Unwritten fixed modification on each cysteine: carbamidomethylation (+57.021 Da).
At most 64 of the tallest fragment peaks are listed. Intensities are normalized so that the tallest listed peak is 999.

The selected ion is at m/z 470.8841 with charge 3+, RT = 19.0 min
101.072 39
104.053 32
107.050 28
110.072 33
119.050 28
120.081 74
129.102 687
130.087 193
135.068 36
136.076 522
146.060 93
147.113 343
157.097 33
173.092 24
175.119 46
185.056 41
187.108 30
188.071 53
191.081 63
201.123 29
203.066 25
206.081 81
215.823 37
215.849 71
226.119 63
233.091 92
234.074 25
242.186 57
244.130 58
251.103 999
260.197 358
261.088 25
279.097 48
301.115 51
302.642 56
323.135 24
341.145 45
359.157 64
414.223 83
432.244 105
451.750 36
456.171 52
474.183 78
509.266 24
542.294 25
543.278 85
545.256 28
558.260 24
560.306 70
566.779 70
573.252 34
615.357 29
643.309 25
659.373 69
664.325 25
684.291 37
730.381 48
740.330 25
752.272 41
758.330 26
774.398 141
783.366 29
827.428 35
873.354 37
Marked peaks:
147.113: y1 +K
260.197: y2 +I
432.244: y4 +GD
560.306: y5 +Q
659.373: y6 +V
774.398: y7 +D
451.750: y8 2+ +K
509.266: y9 2+ +D
566.779: y10 2+ +D
279.097: b2 +DY
752.272: b6
129.102: y1-H2O
130.087: y1-NH3
242.186: y2-H2O
542.294: y5-H2O
543.278: y5-NH3
558.260: y10-NH3 2+
261.088: b2-H2O
251.103: a2
244.130: int DK
301.115: int QGD
359.157: int DDK
474.183: int DDKD
101.072: Imm-Q
136.076: Imm-Y
Candidate: DYDDKDVQGDIK
Confidence in the match: very high, 99%
Mods: none | Monoisotopic mass: 1409.6311 Da | Precursor mass error: -0.4 ppm | Explained intensity: 72%

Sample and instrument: This one is from Echinococcus multilocularis. Recorded for this sample: material: metacestode vesicle tissue; method: nanoLC C18, Q Exactive, data-dependent label-free. Digestion: trypsin. The peptide ions were fragmented by HCD.